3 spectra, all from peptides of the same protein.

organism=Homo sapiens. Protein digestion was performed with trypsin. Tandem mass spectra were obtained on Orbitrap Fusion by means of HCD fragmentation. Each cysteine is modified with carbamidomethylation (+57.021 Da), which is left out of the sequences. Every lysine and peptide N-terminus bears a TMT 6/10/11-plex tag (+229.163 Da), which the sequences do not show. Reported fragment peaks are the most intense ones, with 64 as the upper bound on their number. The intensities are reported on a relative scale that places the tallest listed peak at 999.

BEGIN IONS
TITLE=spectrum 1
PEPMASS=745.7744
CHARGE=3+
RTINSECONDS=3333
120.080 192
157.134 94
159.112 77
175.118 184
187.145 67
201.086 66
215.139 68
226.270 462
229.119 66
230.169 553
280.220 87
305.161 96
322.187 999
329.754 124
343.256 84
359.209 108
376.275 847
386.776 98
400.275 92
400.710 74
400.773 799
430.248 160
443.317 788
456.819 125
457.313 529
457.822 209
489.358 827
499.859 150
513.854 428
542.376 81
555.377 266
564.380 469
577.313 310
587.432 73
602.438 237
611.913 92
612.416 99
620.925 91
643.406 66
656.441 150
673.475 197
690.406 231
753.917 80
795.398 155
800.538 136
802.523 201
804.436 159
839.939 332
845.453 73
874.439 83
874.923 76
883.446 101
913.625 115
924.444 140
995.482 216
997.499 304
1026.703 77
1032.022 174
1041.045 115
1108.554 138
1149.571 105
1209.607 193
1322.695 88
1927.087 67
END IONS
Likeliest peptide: KVNIITLAETGSLDFR [99%]
Annotation:
* 120.080 = imm F
* 175.118 = y1
* 187.145 = int. IT-CO
* 201.086 = int. AE
* 215.139 = int. IT
* 229.119 = int. LD
* 230.169 = tag ion
* 305.161 = y2-NH3
* 322.187 = y2
* 400.773 = b3++
* 457.313 = b4++
* 513.854 = b5++
* 555.377 = b6-H2O++
* 564.380 = b6++
* 587.432 = b1
* 611.913 = b7-H2O++
* 612.416 = b7-NH3++
* 620.925 = b7++
* 656.441 = b8++
* 795.398 = y7
* 800.538 = b3
* 913.625 = b4
* 924.444 = y8
* 995.482 = y9
* 1026.703 = b5
* 1108.554 = y10
* 1209.607 = y11
* 1322.695 = y12

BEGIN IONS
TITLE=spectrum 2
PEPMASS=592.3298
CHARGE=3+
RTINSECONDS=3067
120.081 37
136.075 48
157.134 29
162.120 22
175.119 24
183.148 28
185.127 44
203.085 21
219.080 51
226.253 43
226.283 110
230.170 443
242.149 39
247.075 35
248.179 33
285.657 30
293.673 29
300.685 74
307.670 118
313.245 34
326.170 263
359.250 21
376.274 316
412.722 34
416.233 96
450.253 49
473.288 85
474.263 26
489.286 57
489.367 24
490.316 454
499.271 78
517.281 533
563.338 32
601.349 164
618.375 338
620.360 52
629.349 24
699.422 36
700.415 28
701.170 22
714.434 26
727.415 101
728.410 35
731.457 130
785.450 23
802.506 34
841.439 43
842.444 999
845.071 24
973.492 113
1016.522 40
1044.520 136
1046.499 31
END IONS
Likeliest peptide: GETPLDMALQNK [99%]
Annotation:
* 157.134 = int. AL-CO
* 185.127 = int. AL
* 203.085 = int. MA
* 219.080 = int. DM-CO
* 230.170 = tag ion
* 242.149 = int. LQ
* 247.075 = int. DM
* 326.170 = int. PLD
* 359.250 = y1-NH3
* 376.274 = y1
* 416.233 = b2
* 473.288 = y2-NH3
* 489.286 = a3
* 490.316 = y2
* 499.271 = b3-H2O
* 517.281 = b3
* 601.349 = y3-NH3
* 618.375 = y3
* 699.422 = a5
* 714.434 = y4-NH3
* 727.415 = b5
* 731.457 = y4
* 842.444 = b6
* 973.492 = b7
* 1016.522 = a8
* 1044.520 = b8

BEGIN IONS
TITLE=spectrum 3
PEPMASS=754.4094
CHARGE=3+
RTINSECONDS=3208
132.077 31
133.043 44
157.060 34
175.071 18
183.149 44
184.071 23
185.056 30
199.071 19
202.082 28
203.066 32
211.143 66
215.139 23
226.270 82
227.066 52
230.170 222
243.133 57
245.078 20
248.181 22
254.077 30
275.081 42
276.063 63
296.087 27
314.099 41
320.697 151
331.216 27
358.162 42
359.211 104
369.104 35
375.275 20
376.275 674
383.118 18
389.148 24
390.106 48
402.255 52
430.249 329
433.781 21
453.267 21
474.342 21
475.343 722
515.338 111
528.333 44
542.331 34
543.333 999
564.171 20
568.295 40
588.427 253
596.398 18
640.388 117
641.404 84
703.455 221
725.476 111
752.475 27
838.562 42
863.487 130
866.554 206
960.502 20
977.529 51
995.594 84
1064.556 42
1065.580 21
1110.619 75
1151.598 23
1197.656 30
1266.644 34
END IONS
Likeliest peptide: EALPLIEDSSNCDIVK [99%]
Annotation:
* 133.043 = imm C(cam)
* 157.060 = int. SS-H2O
* 175.071 = int. SS
* 183.149 = int. LP-CO
* 184.071 = int. SN-H2O
* 185.056 = int. DS-H2O
* 202.082 = int. SN
* 203.066 = int. DS
* 211.143 = int. LP
* 215.139 = int. IE-CO
* 227.066 = int. ED-H2O
* 230.170 = tag ion
* 243.133 = int. IE
* 245.078 = int. ED
* 275.081 = int. NC
* 276.063 = int. CD
* 331.216 = a1
* 358.162 = int. IED
* 359.211 = b1
* 376.275 = y1
* 389.148 = int. CDI
* 390.106 = int. NCD
* 402.255 = a2
* 430.249 = b2
* 453.267 = int. PLIE
* 475.343 = y2
* 515.338 = a3
* 543.333 = b3
* 568.295 = int. PLIED
* 588.427 = y3
* 640.388 = b4
* 703.455 = y4
* 838.562 = a6
* 863.487 = y5
* 866.554 = b6
* 960.502 = y6-NH3
* 977.529 = y6
* 995.594 = b7
* 1064.556 = y7
* 1110.619 = b8
* 1151.598 = y8
* 1197.656 = b9

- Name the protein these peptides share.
  Palmitoyltransferase ZDHHC13 (ZDHHC13, Q8IUH4).

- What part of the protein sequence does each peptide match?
  EALPLIEDSSNCDIVK (40-55), GETPLDMALQNK (250-261), KVNIITLAETGSLDFR (410-425).

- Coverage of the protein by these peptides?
  Of 622 residues, they cover 44 (7%).